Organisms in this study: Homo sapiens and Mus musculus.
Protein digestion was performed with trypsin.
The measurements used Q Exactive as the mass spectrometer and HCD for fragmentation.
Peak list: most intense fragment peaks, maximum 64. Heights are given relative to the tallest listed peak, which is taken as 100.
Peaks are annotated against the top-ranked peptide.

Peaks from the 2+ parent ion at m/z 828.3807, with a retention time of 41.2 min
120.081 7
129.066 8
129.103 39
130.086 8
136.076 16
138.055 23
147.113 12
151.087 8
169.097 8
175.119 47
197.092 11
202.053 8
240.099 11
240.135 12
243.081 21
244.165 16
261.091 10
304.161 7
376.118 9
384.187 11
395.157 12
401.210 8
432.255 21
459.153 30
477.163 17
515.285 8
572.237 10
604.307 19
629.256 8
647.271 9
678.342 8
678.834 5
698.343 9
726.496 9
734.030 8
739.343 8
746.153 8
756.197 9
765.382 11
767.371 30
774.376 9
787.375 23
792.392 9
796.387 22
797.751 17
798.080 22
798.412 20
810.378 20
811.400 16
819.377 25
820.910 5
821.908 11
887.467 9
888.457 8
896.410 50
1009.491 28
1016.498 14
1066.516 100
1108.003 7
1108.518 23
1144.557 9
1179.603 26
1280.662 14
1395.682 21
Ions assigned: imm Y = 136.076; y1 = 175.119; b2-CH4SO = 197.092; b2-H2O = 243.081; b2 = 261.091; y2 = 304.161; b3 = 376.118; y3 = 432.255; b4-H2O = 459.153; b4 = 477.163; b5-H2O = 572.237; y5 = 604.307; b6-H2O = 629.256; b6 = 647.271; y12++ = 698.343; y6 = 767.371; precursor-CH4SO++ = 796.387; precursor-H2O++ = 819.377; y7 = 896.410; y8 = 1009.491; y9 = 1066.516; y10 = 1179.603; y11 = 1280.662; y12 = 1395.682
Call: [+42.0106]-AM[+15.9949]DTLGIEYGDKER (probable, 85%)
Theoretical neutral mass: 1654.7509 Da | Error: -2.4 ppm | Bonds covered: 11 of 13 | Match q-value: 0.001 | Precursor neutral mass: 1654.747 Da | Order not fixed by the main ion series: A1-M2, G10-D11